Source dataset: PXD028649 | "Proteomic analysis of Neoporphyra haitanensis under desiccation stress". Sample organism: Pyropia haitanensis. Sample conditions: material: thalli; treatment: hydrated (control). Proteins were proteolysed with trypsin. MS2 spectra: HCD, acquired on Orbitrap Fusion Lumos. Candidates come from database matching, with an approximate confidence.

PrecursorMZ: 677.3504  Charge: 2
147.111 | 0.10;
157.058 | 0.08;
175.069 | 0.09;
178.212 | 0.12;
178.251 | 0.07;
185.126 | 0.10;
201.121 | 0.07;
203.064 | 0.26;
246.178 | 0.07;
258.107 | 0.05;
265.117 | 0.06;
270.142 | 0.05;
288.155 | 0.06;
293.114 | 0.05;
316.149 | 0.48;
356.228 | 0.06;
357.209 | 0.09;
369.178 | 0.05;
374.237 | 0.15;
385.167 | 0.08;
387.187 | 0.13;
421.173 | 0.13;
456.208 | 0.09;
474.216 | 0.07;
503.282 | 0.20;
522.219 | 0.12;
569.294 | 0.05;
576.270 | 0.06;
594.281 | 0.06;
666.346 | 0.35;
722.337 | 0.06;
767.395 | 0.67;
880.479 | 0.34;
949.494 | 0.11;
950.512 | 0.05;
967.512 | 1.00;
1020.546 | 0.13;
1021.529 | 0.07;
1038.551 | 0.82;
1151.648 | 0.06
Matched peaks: 147.111 y1; 175.069 a2; 185.126 internal IA; 201.121 internal SL; 203.064 b2; 246.178 y2; 258.107 internal EQ; 265.117 internal TY; 288.155 a3; 293.114 internal YE; 316.149 b3; 356.228 y3-H2O; 357.209 y3-NH3; 369.178 b4-H2O; 374.237 y3; 387.187 b4; 421.173 internal YEQ; 456.208 b5-H2O; 474.216 b5; 503.282 y4; 522.219 internal TYEQ; 569.294 b6-H2O; 666.346 y5; 767.395 y6; 880.479 y7; 949.494 y8-H2O; 967.512 y8; 1020.546 y9-H2O; 1021.529 y9-NH3; 1038.551 y9; 1151.648 y10
Match: SDIASLTYEQVK
Posterior probability: 0.99
PTMs: none
Explained intensity: 91%
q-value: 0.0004